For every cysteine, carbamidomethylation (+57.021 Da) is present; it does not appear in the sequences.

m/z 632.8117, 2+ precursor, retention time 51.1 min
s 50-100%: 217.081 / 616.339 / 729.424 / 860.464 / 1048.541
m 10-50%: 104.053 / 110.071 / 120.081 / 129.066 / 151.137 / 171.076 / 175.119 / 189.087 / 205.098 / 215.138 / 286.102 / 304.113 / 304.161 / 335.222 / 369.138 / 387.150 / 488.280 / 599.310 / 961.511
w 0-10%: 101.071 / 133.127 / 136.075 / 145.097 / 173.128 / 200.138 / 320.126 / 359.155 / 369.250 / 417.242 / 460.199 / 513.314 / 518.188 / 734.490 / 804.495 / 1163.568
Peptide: TDSTMLQAIER
Conf.: firm, 99%
Modified residues: none; Molecular formula: C51H89N15O20S; Intensity explained: 75%; Protein: Coatomer subunit gamma-1 (COPG1, Q9Y678); Residues: 132-142; Species: Homo sapiens
Identified fragments: 175.119 y1, 304.161 y2, 417.242 y3, 488.280 y4, 616.339 y5, 729.424 y6, 860.464 y7, 961.511 y8, 1048.541 y9, 1163.568 y10, 217.081 b2, 304.113 b3, 599.310 y5-NH3, 286.102 b3-H2O, 387.150 b4-H2O, 518.188 b5-H2O, 189.087 a2, 320.126 internal STM, 101.071 Imm-Q, 104.053 Imm-M

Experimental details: organism=Homo sapiens. Experimental condition: strain: HCA2-hTert; material: primary fibroblasts; genotype: wild type; treatment: heavy SILAC labeling (13C6 Arg, 13C6 Lys); time: 4 days of labeling; medium: SILAC MEM with 15% dialyzed FBS; setting: confluent quiescent culture; fraction: 3. Spectra were acquired by HCD fragmentation.